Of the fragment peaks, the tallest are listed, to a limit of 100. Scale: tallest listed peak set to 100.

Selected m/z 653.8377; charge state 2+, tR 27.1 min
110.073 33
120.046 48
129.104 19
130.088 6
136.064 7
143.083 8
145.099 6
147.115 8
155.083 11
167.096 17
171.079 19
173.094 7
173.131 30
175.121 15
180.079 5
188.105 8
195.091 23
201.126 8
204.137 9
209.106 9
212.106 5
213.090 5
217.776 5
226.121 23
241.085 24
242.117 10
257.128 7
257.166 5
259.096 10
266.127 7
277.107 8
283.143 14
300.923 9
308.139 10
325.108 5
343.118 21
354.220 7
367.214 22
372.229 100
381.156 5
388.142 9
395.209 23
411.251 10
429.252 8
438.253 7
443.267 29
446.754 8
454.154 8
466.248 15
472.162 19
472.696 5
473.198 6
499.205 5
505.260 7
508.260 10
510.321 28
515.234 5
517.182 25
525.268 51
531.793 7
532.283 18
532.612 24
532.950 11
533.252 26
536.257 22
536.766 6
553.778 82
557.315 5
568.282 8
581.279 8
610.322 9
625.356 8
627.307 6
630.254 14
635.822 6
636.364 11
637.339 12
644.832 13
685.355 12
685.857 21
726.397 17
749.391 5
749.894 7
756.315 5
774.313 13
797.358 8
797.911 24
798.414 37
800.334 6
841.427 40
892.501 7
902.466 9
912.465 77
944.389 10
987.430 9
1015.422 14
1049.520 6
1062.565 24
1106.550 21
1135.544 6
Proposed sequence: SIGHADTDVHVR (prob. 99%)
PTMs: none
Precursor mass error: +14.0 ppm
Share of listed intensity explained: 35%
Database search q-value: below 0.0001
Measured neutral mass: 1305.661 Da
Order not fixed by the main ion series: H10-V11
Peak labels:
m/z 175.121: y1
m/z 411.251: y3
m/z 510.321: y4
m/z 625.356: y5
m/z 726.397: y6
m/z 841.427: y7
m/z 912.465: y8
m/z 1049.520: y9
m/z 525.268: y9^2
m/z 1106.550: y10
m/z 553.778: y10^2
m/z 610.322: y11^2
m/z 201.126: b2
m/z 395.209: b4
m/z 466.248: b5
m/z 581.279: b6
m/z 797.358: b8
m/z 257.166: y2-NH3
m/z 173.131: a2
m/z 367.214: a4
m/z 438.253: a5
m/z 644.832: p-H2O^2
m/z 266.127: int GHA
m/z 381.156: int GHAD
m/z 110.073: immonium H

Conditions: Digestion of the proteins employed trypsin. Spectra from Q Exactive HF-X, fragmentation method HCD.